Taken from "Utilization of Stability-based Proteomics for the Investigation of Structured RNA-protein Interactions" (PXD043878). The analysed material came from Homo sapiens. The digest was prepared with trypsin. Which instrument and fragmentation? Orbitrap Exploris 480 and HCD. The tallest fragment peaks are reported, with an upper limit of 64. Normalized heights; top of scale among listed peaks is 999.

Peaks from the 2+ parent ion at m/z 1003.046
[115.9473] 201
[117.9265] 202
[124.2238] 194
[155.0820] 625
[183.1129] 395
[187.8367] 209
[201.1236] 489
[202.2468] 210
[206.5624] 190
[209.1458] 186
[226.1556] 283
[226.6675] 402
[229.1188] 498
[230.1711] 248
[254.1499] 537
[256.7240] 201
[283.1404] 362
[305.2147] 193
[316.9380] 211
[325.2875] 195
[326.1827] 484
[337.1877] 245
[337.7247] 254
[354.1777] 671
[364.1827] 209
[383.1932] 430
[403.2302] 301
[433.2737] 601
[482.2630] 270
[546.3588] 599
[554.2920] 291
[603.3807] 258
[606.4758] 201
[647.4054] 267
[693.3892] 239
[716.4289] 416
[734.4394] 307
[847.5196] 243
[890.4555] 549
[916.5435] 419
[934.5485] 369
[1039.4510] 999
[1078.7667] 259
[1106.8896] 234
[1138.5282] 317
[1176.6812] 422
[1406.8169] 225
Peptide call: (+304.21)-QITSISIEPGVEVEVT (prob. 80%); alternatively anything else (prob. 20%)
Fragment annotation:
[115.9473] 201 <unknown>
[117.9265] 202 <unknown>
[124.2238] 194 <unknown>
[155.0820] 625 <unknown>
[183.1129] 395 <unknown>
[187.8367] 209 <unknown>
[201.1236] 489 <y2-H2O>
[202.2468] 210 <unknown>
[206.5624] 190 <unknown>
[209.1458] 186 <unknown>
[226.1556] 283 <unknown>
[226.6675] 402 <unknown>
[229.1188] 498 <unknown>
[230.1711] 248 <unknown>
[254.1499] 537 <int. PGV>
[256.7240] 201 <unknown>
[283.1404] 362 <unknown>
[305.2147] 193 <cleaved tag>
[316.9380] 211 <unknown>
[325.2875] 195 <unknown>
[326.1827] 484 <unknown>
[337.1877] 245 <unknown>
[337.7247] 254 <unknown>
[354.1777] 671 <unknown>
[364.1827] 209 <unknown>
[383.1932] 430 <int. EPGV>
[403.2302] 301 <unknown>
[433.2737] 601 <b1>
[482.2630] 270 <int. PGVEV>
[546.3588] 599 <b2>
[554.2920] 291 <unknown>
[603.3807] 258 <unknown>
[606.4758] 201 <unknown>
[647.4054] 267 <b3>
[693.3892] 239 <unknown>
[716.4289] 416 <b4-H2O>
[734.4394] 307 <b4>
[847.5196] 243 <b5>
[890.4555] 549 <unknown>
[916.5435] 419 <b6-H2O>
[934.5485] 369 <b6>
[1039.4510] 999 <unknown>
[1078.7667] 259 <unknown>
[1106.8896] 234 <unknown>
[1138.5282] 317 <unknown>
[1176.6812] 422 <b8>
[1406.8169] 225 <unknown>